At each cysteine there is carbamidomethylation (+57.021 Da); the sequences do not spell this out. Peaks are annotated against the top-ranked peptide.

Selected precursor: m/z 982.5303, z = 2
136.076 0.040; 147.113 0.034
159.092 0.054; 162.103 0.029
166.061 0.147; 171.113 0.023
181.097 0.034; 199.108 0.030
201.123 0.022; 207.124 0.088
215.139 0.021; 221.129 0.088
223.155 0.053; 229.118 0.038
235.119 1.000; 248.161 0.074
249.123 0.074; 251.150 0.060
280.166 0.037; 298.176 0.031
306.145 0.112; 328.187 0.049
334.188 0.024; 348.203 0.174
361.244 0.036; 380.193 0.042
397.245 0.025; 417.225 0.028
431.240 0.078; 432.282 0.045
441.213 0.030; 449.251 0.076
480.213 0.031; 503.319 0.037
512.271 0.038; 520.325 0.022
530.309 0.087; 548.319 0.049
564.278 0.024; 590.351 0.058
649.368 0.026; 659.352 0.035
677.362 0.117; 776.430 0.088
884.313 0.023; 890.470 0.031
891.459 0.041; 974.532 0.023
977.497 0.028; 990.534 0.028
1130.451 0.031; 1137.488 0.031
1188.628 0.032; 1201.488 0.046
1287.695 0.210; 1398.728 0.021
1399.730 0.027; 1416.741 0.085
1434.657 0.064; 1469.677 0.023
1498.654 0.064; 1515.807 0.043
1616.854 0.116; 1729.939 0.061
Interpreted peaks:
m/z 147.113: y1
m/z 159.092: immonium W
m/z 171.113: internal PT-28
m/z 181.097: internal PT-18
m/z 199.108: internal PT
m/z 201.123: internal TV
m/z 207.124: a2
m/z 215.139: internal IT
m/z 223.155: internal HI-28
m/z 229.118: internal VE
m/z 235.119: b2
m/z 248.161: y2
m/z 251.150: internal HI
m/z 280.166: internal PTV-18
m/z 298.176: internal PTV
m/z 348.203: b3
m/z 361.244: y3
m/z 397.245: internal PTVV
m/z 431.240: b4-18
m/z 432.282: y4
m/z 449.251: b4
m/z 503.319: y5
m/z 512.271: internal PTVVD
m/z 520.325: a5
m/z 530.309: b5-18
m/z 548.319: b5
m/z 590.351: y6
m/z 649.368: a6
m/z 659.352: b6-18
m/z 677.362: b6
m/z 776.430: y7
m/z 891.459: y8
m/z 974.532: b9
m/z 990.534: y9
m/z 1188.628: b11
m/z 1287.695: y12
m/z 1398.728: y13-18
m/z 1399.730: y13-18 iso1
m/z 1416.741: y13
m/z 1515.807: y14
m/z 1616.854: y15
m/z 1729.939: y16
Putative IDs:
* PHITVEPTVVDWSAALTK	99%
PTMs: none; Formula: C90H142N22O27; Precursor mass error: +2.3 ppm; Backbone bonds with an ion: 14 of 17; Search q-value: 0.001; Protein: Extracellular solute-binding protein family 1 (Cthe_1020, A3DE73); Species: Acetivibrio thermocellus; Residues whose order the peaks leave open: P1-H2, P7-V9

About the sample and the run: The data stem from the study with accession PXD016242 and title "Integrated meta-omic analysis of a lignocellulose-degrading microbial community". Sample details: organism: SEM1b microbial consortium (Ruminiclostridium thermocellum, Coprothermobacter proteolyticus, Methanothermobacter thermautotrophicus and others); material: cells from culture; medium: spruce cellulose medium; time: 23 h. Protease used: trypsin. For these measurements the instrument was Q Exactive and fragmentation was done by HCD.